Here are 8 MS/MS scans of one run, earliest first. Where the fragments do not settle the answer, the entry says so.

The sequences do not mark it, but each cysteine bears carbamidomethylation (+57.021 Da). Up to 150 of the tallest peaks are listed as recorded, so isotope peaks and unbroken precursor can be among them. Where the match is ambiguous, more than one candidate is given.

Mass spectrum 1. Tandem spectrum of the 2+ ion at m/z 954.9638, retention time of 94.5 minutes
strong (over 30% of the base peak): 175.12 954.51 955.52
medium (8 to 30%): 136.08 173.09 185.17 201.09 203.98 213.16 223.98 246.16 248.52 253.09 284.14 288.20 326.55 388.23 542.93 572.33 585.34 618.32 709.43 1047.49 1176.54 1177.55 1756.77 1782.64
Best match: VLAEATM(+15.99)EASEAATEAAAR picked at isotope +1, good
Annotated peaks:
173.09	internal AT
175.12	y1
185.17	a2
201.09	internal AE
213.16	b2
246.16	y2
388.23	y4
585.34	b6
618.32	y6
1047.49	y11
1176.54	y12
1177.55	y12 iso1

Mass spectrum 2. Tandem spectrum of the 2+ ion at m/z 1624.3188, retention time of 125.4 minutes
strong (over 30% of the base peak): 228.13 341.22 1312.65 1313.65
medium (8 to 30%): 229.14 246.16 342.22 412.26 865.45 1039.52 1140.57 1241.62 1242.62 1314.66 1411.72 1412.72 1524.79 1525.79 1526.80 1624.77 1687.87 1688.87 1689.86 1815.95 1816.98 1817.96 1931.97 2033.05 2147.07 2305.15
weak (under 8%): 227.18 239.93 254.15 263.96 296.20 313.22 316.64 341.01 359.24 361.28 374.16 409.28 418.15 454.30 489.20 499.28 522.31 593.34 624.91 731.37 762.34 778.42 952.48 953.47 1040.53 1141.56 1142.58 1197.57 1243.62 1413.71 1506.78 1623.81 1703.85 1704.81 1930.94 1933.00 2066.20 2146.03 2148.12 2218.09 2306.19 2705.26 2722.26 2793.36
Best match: INILASNTDSAN(+0.98)TDKYLVATTSSSGQAYIAR picked at isotope +1, good
Annotated peaks:
227.18	internal IL
228.13	b2
229.14	b2 iso1
246.16	y2
313.22	a3
341.22	b3
342.22	b3 iso1
359.24	y3
374.16	internal ASNT
412.26	internal NILA
418.15	internal SNTD
454.30	b4
522.31	y4
593.34	y5
778.42	y7
865.45	y8
952.48	y9
953.47	y9 iso1
1039.52	y10
1140.57	y11
1197.57	b12-H2O
1241.62	y12
1242.62	y12 iso1
1243.62	y12 iso2
1312.65	y13
1313.65	y13 iso1
1314.66	y13 iso2
1411.72	y14
1412.72	y14 iso1
1413.71	y14 iso2
1506.78	y15-H2O
1524.79	y15
1525.79	y15 iso1
1526.80	y15 iso2
1623.81	prec++
1687.87	y16
1688.87	y16 iso1
1689.86	y16 iso2
1704.81	b16-H2O
1815.95	y17
2147.07	y20
2218.09	y21
2305.15	y22
2705.26	y26-NH3
2722.26	y26
2793.36	y27

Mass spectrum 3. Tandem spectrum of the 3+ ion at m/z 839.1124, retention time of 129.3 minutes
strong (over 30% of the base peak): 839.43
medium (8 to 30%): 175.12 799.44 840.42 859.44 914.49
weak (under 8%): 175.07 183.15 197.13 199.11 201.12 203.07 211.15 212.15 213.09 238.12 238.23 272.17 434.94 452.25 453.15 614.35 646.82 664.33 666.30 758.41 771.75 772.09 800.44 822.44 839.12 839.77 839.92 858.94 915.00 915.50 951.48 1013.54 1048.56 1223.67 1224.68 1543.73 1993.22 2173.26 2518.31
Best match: SDLSERPGFFRPIVDANPTGIAR, good
Annotated peaks:
175.07	a2
175.12	y1
183.15	internal PI-CO
199.11	internal PT
201.12	internal LS
203.07	b2
211.15	internal PI
614.35	y6
646.82	b11++
771.75	y21+++
772.09	y21+++ iso1
799.44	y8
800.44	y8 iso1
858.94	b15++
859.44	b15++ iso1
914.49	y17++
951.48	b17++
1013.54	y10
1048.56	y19-NH3++
1223.67	y12
1224.68	y12 iso1

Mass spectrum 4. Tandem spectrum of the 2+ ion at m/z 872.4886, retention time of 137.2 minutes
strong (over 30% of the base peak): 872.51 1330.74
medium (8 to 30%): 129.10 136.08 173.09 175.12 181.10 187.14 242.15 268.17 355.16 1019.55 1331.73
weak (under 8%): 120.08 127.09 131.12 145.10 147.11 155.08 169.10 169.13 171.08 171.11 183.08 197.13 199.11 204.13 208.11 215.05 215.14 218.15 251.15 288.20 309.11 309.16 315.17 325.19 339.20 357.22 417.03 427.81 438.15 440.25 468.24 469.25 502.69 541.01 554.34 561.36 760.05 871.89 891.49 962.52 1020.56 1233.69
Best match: ATIQPTIGAVQVTTSTR, good
Annotated peaks:
145.10	a2
155.08	b2-H2O
173.09	b2
175.12	y1
242.15	internal IGA
268.17	b3-H2O
339.20	internal IQP
440.25	internal TIQP
891.49	y8
1019.55	y10
1020.56	y10 iso1
1233.69	y12
1330.74	y13
1331.73	y13 iso1

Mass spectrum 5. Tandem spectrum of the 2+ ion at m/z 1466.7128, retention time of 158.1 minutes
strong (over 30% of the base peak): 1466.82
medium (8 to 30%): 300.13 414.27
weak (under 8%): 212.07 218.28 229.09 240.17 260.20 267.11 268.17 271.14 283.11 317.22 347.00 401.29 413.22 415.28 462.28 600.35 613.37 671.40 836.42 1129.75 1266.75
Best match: NNAIVGNIGHFDNEVDM(+15.99)AGLYAWPGIK picked at isotope +1, tentative or NNAIVGNIGHFDN(+0.98)EVDM(+15.99)AGLYAWPGIK, speculative or NNAIVGN(+0.98)IGHFDNEVDM(+15.99)AGLYAWPGIK, speculative
Annotated peaks (best match):
212.07	b2-NH3
229.09	b2
260.20	y2
268.17	internal PGI
271.14	internal VGN
283.11	b3-NH3
300.13	b3
317.22	y3
413.22	b4
414.27	y4
415.28	y4 iso1
600.35	y5

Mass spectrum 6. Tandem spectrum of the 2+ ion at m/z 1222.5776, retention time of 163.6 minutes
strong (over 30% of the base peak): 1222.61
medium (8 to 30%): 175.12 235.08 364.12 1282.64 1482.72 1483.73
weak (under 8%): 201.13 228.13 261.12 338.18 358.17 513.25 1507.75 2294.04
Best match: M(+15.99)SELEQQVAELTMQTEYQLR picked at isotope +1, tentative or M(+15.99)SELEQ(+0.98)QVAELTMQTEYQLR, speculative or M(+15.99)SELEQQ(+0.98)VAELTMQTEYQLR, speculative
Annotated peaks (best match):
175.12	y1
228.13	internal QV
235.08	b2
364.12	b3
1282.64	y10
1482.72	y12
1483.73	y12 iso1

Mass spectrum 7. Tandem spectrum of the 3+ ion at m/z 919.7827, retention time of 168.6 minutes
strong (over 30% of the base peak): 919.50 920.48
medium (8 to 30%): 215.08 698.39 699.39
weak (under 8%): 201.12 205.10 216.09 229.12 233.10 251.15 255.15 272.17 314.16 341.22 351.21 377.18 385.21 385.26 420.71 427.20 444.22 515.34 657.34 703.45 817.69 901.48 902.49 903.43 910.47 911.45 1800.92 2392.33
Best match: MTVVEGWFAGQQFDHLPDPSELPR picked at isotope +1, tentative
Annotated peaks:
201.12	internal TV
205.10	a2
215.08	b2-H2O
216.09	b2-H2O iso1
229.12	internal VE
233.10	b2
251.15	internal HL
255.15	y2-NH3
272.17	y2
314.16	b3-H2O
385.21	internal VVEG
385.26	y3
698.39	y6
699.39	y6 iso1
910.47	y8

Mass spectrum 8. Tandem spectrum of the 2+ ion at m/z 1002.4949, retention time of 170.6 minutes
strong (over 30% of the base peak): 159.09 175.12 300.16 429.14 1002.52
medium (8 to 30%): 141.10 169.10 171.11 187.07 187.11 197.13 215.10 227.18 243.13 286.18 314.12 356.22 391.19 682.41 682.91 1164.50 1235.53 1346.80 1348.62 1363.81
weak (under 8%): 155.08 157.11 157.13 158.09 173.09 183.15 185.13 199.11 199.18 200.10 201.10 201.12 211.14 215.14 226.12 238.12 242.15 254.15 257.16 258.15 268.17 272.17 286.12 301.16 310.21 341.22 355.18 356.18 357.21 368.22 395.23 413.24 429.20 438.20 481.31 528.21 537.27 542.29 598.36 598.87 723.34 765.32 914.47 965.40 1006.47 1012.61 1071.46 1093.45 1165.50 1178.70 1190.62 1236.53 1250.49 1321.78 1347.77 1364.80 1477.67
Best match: LGELLELAAQAEAMGDTDR picked at isotope +1, firm
Annotated peaks:
157.11	y1-H2O
158.09	y1-NH3
171.11	b2
175.12	y1
300.16	b3
301.16	b3 iso1
356.22	internal ELL
391.19	y3
395.23	b4-H2O
413.24	b4
765.32	y7
965.40	y9
1093.45	y10
1164.50	y11
1165.50	y11 iso1
1235.53	y12
1236.53	y12 iso1
1348.62	y13
1477.67	y14

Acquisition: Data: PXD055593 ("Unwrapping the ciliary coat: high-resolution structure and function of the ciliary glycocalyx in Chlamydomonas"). The sample comes from Chlamydomonas reinhardtii. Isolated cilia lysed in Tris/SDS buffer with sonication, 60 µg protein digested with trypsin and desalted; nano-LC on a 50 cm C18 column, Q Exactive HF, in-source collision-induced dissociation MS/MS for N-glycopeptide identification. Conditions of this sample: strain: M32; genotype: wild type; material: isolated cilia. The enzyme used for digestion was trypsin. Acquisition: HCD on Q Exactive HF.